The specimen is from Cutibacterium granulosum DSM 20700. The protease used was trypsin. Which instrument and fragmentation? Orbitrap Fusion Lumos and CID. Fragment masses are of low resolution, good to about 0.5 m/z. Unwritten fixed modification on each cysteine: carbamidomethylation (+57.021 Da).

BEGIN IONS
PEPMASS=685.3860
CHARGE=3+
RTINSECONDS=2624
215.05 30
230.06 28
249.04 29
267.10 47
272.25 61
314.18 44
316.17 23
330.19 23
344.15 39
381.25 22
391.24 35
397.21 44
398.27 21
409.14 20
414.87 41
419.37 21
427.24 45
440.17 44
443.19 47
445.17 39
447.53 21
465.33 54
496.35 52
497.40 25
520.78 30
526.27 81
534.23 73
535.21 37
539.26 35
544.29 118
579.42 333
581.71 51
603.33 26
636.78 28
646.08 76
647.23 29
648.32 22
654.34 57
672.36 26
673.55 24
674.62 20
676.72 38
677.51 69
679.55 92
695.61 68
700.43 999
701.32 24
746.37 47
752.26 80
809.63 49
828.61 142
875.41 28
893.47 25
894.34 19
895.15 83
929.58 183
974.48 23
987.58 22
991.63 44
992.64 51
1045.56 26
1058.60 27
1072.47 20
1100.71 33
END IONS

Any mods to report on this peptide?
No, none to report.

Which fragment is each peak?
mz,ion
679.55,prec-H2O^3
752.26,y14^2
646.08,y12^2
581.71,y11^2
992.64,b9
809.63,y15^2
267.10,b2
991.63,y9
893.47,b8

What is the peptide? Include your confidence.
EHGLDLVEVAPQARPPVVK (99%)

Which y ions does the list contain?
y9, y11, y12, y14 and y15.

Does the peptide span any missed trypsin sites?
It has none.

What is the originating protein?
Translation initiation factor IF-3 (infC, A0A9X5LSJ3), residues 30 to 48.